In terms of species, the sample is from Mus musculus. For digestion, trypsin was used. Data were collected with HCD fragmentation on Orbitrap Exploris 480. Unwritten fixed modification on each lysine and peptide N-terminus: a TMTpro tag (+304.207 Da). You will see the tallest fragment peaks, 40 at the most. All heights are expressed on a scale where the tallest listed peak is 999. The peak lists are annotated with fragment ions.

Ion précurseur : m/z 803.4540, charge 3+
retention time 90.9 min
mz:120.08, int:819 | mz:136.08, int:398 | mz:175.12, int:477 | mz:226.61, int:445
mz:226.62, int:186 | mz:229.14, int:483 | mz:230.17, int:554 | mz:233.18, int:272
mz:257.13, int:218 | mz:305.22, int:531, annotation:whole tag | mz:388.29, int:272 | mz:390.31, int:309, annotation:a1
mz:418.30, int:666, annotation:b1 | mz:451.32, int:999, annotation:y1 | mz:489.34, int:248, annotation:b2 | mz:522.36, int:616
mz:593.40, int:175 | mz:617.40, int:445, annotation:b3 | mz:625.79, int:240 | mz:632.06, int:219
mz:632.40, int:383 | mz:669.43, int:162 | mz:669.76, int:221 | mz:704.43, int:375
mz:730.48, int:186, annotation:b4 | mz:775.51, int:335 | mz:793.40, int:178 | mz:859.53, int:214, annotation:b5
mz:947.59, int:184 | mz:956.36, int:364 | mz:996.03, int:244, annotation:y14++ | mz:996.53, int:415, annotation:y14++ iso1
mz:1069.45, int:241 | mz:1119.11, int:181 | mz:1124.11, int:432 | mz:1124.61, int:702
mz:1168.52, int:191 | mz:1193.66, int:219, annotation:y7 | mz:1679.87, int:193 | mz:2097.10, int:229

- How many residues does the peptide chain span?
  15 residues long.

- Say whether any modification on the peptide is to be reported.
  No, nothing to report.

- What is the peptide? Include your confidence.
  IAQLEEQVEQEAREK [0.99]